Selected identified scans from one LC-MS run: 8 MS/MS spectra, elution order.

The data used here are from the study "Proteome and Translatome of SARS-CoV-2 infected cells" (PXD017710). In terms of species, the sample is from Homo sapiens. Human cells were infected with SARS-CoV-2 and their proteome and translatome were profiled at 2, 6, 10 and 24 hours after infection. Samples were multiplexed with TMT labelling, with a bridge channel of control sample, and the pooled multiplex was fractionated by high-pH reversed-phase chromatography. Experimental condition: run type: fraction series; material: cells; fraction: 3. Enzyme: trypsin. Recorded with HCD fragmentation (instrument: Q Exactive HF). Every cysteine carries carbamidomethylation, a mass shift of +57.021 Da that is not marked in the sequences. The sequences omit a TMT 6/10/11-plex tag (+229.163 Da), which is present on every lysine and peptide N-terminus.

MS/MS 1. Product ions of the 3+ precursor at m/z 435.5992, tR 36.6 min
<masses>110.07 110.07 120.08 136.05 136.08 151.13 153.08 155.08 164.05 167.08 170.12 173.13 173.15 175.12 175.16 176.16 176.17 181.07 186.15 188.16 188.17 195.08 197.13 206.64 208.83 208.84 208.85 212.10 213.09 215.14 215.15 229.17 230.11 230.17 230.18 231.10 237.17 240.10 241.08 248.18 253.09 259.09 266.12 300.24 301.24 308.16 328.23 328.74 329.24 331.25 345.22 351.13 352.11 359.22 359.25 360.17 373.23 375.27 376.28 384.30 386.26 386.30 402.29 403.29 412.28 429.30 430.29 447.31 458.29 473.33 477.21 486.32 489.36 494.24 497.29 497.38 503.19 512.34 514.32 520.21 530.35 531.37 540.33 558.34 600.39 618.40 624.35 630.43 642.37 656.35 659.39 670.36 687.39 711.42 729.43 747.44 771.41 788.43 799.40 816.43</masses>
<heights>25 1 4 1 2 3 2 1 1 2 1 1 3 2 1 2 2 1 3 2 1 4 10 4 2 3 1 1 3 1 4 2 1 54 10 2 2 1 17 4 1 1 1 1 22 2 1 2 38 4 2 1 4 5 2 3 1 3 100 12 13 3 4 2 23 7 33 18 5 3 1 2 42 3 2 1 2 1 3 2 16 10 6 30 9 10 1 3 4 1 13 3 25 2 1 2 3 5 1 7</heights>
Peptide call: VTQEEIK, probability 99%
Elemental formula: C52[13C]8H103N11[15N]2O18
Intensity explained: 65%
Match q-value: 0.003
Precursor neutral mass: 1303.776 Da
Order taken from the database: none
Peak assignments: 376.28 y1+, 489.36 y2+, 618.40 y3+, 747.44 y4+, 329.24 b1+, 430.29 b2+, 558.34 b3+, 687.39 b4+, 816.43 b5+, 359.25 y1-NH3+, 600.39 y3-H2O+, 729.43 y4-H2O+, 412.28 b2-H2O+, 540.33 b3-H2O+, 670.36 b4-NH3+, 799.40 b5-NH3+, 301.24 a1+, 402.29 a2+, 530.35 a3+, 659.39 a4+, 788.43 a5+, 212.10 internal TQ-H2O, 230.11 internal TQ, 231.10 internal EE-CO, 241.08 internal EE-H2O, 259.09 internal EE, 230.17 cleaved tag

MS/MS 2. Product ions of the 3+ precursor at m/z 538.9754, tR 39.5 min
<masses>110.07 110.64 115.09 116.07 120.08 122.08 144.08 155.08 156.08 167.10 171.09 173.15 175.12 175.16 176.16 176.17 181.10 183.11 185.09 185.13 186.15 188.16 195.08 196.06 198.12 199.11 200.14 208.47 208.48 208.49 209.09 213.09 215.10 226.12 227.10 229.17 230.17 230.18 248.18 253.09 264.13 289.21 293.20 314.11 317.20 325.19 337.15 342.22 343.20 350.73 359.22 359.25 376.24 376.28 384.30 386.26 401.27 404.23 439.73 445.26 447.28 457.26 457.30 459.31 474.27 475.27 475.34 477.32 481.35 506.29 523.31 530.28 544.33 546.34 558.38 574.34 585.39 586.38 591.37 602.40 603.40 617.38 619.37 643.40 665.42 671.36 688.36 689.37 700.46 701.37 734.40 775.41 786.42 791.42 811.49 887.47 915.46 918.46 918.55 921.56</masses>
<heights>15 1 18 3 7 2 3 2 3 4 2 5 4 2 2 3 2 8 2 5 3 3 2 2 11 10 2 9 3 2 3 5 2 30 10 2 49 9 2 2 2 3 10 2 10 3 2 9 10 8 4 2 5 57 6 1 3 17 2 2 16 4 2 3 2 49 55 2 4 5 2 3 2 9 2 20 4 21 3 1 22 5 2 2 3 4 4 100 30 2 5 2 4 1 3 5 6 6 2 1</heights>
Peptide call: SSAVDPEPQVK, probability 99%
Elemental formula: C65[13C]8H121N15[15N]2O23
Intensity explained: 71%
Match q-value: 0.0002
Precursor neutral mass: 1613.904 Da
Order taken from the database: none
Peak assignments: 376.28 y1+, 475.34 y2+, 603.40 y3+, 700.46 y4+, 350.73 y4++, 317.20 b1+, 404.23 b2+, 475.27 b3+, 574.34 b4+, 689.37 b5+, 786.42 b6+, 915.46 b7+, 359.25 y1-NH3+, 585.39 y3-H2O+, 586.38 y3-NH3+, 342.22 y4-NH3++, 811.49 y5-H2O+, 457.26 b3-H2O+, 671.36 b5-H2O+, 289.21 a1+, 376.24 a2+, 447.28 a3+, 546.34 a4+, 887.47 a7+, 185.09 internal DP-CO, 198.12 internal PQ-CO, 199.11 internal PE-CO, 209.09 internal PE-H2O, 213.09 internal DP, 215.10 internal VD, 226.12 internal PQ, 227.10 internal PE, 325.19 internal PQV, 230.17 cleaved tag

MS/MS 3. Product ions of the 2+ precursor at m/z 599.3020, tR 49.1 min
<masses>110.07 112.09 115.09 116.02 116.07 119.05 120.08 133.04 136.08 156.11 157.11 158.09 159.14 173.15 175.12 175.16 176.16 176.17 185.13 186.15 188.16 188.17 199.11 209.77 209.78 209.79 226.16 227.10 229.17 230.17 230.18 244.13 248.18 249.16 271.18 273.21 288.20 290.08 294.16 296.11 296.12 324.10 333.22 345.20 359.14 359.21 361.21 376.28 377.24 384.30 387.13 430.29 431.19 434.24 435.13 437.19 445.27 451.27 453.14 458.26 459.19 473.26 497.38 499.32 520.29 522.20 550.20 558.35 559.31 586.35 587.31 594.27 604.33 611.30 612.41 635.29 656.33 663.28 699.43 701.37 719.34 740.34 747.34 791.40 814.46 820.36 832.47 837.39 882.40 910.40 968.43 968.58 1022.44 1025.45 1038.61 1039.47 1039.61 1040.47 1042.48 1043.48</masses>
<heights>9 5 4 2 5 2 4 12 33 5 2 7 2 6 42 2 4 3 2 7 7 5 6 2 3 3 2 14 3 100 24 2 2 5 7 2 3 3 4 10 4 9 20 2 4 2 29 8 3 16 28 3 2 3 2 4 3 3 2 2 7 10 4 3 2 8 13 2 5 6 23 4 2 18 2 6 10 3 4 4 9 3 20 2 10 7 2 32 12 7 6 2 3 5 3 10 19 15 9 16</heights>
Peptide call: MPECYIR, probability 99%
Elemental formula: C49[13C]4H85N12[15N]O14S2
Intensity explained: 55%
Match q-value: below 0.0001
Precursor neutral mass: 1196.589 Da
Order taken from the database: none
Peak assignments: 175.12 y1+, 288.20 y2+, 451.27 y3+, 611.30 y4+, 740.34 y5+, 837.39 y6+, 361.21 b1+, 458.26 b2+, 587.31 b3+, 747.34 b4+, 910.40 b5+, 157.11 y1-H2O+, 158.09 y1-NH3+, 271.18 y2-NH3+, 434.24 y3-NH3+, 594.27 y4-NH3+, 820.36 y6-NH3+, 333.22 a1+, 559.31 a3+, 719.34 a4+, 882.40 a5+, 387.13 internal PEC, 435.13 internal ECY-H2O, 437.19 internal CYI, 453.14 internal ECY, 550.20 internal PECY, 663.28 internal PECYI, 112.09 imm(R-NH3), 133.04 imm(C(cam)), 136.08 imm(Y), 230.17 cleaved tag

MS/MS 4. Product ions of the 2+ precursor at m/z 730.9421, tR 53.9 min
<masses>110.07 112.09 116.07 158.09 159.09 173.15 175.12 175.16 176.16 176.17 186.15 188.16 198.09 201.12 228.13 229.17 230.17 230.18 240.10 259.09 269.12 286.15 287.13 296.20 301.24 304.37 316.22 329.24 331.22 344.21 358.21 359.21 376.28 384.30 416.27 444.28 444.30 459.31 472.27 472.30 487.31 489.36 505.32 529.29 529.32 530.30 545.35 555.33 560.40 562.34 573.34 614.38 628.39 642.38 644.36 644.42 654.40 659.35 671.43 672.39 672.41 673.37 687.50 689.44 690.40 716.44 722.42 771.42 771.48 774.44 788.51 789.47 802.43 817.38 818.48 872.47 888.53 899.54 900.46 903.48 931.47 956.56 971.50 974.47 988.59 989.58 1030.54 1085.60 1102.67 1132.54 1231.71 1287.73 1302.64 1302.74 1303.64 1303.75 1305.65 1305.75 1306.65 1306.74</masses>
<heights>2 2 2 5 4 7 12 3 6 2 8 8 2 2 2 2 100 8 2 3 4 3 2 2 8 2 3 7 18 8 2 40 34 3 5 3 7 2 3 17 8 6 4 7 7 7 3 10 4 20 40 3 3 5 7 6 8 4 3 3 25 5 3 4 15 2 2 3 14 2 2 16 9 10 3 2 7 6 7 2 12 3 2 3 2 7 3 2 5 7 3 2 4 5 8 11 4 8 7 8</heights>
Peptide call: ELTVVQGEK, probability 99%
Elemental formula: C59[13C]8H115N13[15N]2O20
Intensity explained: 57%
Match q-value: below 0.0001
Precursor neutral mass: 1459.870 Da
Order taken from the database: none
Peak assignments: 376.28 y1+, 505.32 y2+, 562.34 y3+, 690.40 y4+, 789.47 y5+, 888.53 y6+, 989.58 y7+, 1102.67 y8+, 359.21 b1+, 472.30 b2+, 573.34 b3+, 672.41 b4+, 771.48 b5+, 899.54 b6+, 956.56 b7+, 1085.60 b8+, 487.31 y2-H2O+, 672.39 y4-H2O+, 673.37 y4-NH3+, 555.33 b3-H2O+, 654.40 b4-H2O+, 331.22 a1+, 444.30 a2+, 545.35 a3+, 644.42 a4+, 722.42 p-NH3++, 201.12 internal TV, 228.13 internal VQ, 230.17 cleaved tag
Further peaks fit a co-eluting peptide: NQGIEEALK [z=2] - 472.27 b2+, 489.36 y2+, 529.29 b3+, 560.40 y3+, 642.38 b4+, 689.44 y4+, 771.42 b5+, 818.48 y5+, 900.46 b6+, 971.50 b7+, 988.59 y7+

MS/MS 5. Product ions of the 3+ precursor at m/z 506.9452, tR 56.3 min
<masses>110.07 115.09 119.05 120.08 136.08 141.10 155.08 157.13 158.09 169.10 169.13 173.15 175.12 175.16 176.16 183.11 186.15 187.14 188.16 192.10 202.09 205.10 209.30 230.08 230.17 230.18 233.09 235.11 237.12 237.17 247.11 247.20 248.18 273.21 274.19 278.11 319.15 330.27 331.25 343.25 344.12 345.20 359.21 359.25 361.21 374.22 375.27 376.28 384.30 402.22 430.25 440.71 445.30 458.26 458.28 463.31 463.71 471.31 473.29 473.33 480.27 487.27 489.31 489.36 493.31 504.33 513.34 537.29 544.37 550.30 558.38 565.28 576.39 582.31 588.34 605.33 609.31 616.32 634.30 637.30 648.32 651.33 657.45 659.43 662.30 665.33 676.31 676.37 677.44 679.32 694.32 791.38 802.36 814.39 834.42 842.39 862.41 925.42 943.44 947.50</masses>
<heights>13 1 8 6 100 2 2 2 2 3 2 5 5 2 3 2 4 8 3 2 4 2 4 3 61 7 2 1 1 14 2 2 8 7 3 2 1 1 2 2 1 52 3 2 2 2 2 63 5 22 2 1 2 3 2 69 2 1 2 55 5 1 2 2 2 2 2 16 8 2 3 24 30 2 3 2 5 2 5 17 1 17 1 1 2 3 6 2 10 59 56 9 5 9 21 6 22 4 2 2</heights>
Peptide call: DGYNYTLSK, probability 99%
Elemental formula: C63[13C]8H109N13[15N]2O21
Intensity explained: 58%
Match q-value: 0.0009
Precursor neutral mass: 1517.814 Da
Order taken from the database: none
Peak assignments: 376.28 y1+, 463.31 y2+, 576.39 y3+, 677.44 y4+, 345.20 b1+, 402.22 b2+, 565.28 b3+, 679.32 b4+, 842.39 b5+, 943.44 b6+, 359.25 y1-NH3+, 445.30 y2-H2O+, 558.38 y3-H2O+, 659.43 y4-H2O+, 550.30 y7-H2O++, 662.30 b4-NH3+, 925.42 b6-H2O+, 374.22 a2+, 537.29 a3+, 651.33 a4+, 814.39 a5+, 278.11 internal YN, 136.08 imm(Y), 230.17 cleaved tag

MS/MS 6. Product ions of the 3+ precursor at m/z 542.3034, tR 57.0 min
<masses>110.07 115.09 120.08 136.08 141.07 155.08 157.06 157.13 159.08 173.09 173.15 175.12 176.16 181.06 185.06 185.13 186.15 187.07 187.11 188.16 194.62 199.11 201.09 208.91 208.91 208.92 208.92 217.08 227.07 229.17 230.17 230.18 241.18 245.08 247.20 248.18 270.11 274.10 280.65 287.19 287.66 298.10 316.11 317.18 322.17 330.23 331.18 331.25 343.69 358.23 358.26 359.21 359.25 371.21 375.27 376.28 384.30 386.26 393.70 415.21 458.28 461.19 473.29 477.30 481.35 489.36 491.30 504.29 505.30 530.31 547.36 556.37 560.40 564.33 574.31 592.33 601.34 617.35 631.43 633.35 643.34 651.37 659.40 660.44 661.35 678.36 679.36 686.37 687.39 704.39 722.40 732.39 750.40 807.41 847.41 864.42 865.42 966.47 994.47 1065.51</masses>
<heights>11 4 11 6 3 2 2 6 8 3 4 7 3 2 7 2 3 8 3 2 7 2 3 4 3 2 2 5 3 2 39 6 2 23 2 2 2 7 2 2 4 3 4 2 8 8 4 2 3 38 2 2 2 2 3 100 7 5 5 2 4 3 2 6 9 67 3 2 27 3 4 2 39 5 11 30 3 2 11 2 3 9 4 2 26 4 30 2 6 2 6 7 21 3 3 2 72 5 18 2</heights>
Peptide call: QFSSADEAALK, probability 99%
Elemental formula: C66[13C]8H119N15[15N]2O23
Intensity explained: 76%
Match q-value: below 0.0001
Precursor neutral mass: 1623.888 Da
Order taken from the database: none
Peak assignments: 376.28 y1+, 489.36 y2+, 560.40 y3+, 631.43 y4+, 358.23 b1+, 505.30 b2+, 592.33 b3+, 679.36 b4+, 750.40 b5+, 865.42 b6+, 994.47 b7+, 1065.51 b8+, 358.26 y1-H2O+, 359.25 y1-NH3+, 574.31 b3-H2O+, 661.35 b4-H2O+, 732.39 b5-H2O+, 847.41 b6-H2O+, 330.23 a1+, 477.30 a2+, 564.33 a3+, 651.37 a4+, 722.40 a5+, 966.47 a7+, 141.07 internal SA-H2O, 157.13 internal AL-CO, 159.08 internal SA, 173.09 internal EA-CO, 185.13 internal AL, 187.07 internal AD, 201.09 internal EA, 217.08 internal DE-CO, 227.07 internal DE-H2O, 245.08 internal DE, 274.10 internal SAD, 298.10 internal ADE-H2O, 316.11 internal ADE, 120.08 imm(F), 230.17 cleaved tag

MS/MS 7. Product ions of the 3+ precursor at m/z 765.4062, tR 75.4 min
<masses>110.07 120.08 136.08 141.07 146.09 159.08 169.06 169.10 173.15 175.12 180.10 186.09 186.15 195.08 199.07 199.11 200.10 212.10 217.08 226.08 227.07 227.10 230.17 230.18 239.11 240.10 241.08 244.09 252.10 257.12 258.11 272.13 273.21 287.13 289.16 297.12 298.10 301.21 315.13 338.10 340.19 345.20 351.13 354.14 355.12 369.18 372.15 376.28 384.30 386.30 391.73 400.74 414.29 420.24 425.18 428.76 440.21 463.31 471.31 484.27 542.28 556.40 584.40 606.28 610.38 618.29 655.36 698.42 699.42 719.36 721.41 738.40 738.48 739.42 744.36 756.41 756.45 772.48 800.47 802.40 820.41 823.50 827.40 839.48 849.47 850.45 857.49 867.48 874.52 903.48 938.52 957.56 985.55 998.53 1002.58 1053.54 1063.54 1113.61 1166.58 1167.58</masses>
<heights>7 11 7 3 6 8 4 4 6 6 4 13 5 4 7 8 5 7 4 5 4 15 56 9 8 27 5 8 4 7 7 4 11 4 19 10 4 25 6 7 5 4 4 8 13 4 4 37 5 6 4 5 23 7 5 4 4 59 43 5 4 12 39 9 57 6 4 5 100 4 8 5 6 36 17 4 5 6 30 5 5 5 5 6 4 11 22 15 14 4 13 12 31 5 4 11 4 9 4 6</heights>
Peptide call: ALGLDTGQQQDAQEFSK, probability 99%
Elemental formula: C93[13C]8H162N24[15N]2O34
Intensity explained: 69%
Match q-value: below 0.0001
Precursor neutral mass: 2293.197 Da
Order taken from the database: none
Peak assignments: 376.28 y1+, 463.31 y2+, 610.38 y3+, 739.42 y4+, 867.48 y5+, 938.52 y6+, 1053.54 y7+, 719.36 y10++, 301.21 b1+, 414.29 b2+, 471.31 b3+, 584.40 b4+, 699.42 b5+, 800.47 b6+, 857.49 b7+, 985.55 b8+, 1113.61 b9+, 721.41 y4-H2O+, 849.47 y5-H2O+, 850.45 y5-NH3+, 839.48 b7-H2O+, 273.21 a1+, 386.30 a2+, 556.40 a4+, 772.48 a6+, 957.56 a8+, 141.07 internal TG-H2O, 159.08 internal TG, 186.09 internal GQ, 199.07 internal DT-H2O, 200.10 internal AQ, 217.08 internal DT, 240.10 internal QE-H2O, 244.09 internal QD, 257.12 internal QQ, 258.11 internal QE, 287.13 internal TGQ, 315.13 internal QDA, 372.15 internal QQD, 120.08 imm(F), 230.17 cleaved tag

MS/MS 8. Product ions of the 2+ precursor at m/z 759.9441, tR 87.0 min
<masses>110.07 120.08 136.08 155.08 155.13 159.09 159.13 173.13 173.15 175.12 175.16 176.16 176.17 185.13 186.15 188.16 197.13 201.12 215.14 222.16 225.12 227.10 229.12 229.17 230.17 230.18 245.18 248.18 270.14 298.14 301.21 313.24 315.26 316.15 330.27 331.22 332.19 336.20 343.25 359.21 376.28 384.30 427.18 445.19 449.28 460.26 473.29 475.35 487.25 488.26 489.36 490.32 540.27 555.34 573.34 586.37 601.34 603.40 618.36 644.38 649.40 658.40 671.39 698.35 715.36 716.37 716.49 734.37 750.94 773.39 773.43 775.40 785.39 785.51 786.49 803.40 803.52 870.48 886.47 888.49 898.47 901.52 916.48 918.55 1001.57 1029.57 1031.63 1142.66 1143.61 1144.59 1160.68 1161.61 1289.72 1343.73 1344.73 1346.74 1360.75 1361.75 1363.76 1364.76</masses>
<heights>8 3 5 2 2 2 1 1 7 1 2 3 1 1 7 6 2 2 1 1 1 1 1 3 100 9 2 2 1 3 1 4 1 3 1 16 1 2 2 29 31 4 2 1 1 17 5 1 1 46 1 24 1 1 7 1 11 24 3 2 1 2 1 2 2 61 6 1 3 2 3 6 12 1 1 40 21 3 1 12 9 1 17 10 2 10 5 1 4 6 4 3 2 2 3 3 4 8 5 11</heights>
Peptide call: EEIDSILNK, probability 99%
Elemental formula: C61[13C]8H117N13[15N]2O22
Intensity explained: 76%
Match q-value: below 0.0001
Precursor neutral mass: 1517.874 Da
Order taken from the database: none
Peak assignments: 376.28 y1+, 490.32 y2+, 603.40 y3+, 716.49 y4+, 803.52 y5+, 918.55 y6+, 1031.63 y7+, 1160.68 y8+, 359.21 b1+, 488.26 b2+, 601.34 b3+, 716.37 b4+, 803.40 b5+, 916.48 b6+, 1029.57 b7+, 1143.61 b8+, 473.29 y2-NH3+, 586.37 y3-NH3+, 785.51 y5-H2O+, 786.49 y5-NH3+, 901.52 y6-NH3+, 1142.66 y8-H2O+, 698.35 b4-H2O+, 785.39 b5-H2O+, 898.47 b6-H2O+, 331.22 a1+, 460.26 a2+, 573.34 a3+, 775.40 a5+, 888.49 a6+, 1001.57 a7+, 750.94 p-H2O++, 173.13 internal SI-CO, 201.12 internal SI, 229.12 internal ID, 298.14 internal IDS-H2O, 316.15 internal IDS, 445.19 internal EIDS, 230.17 cleaved tag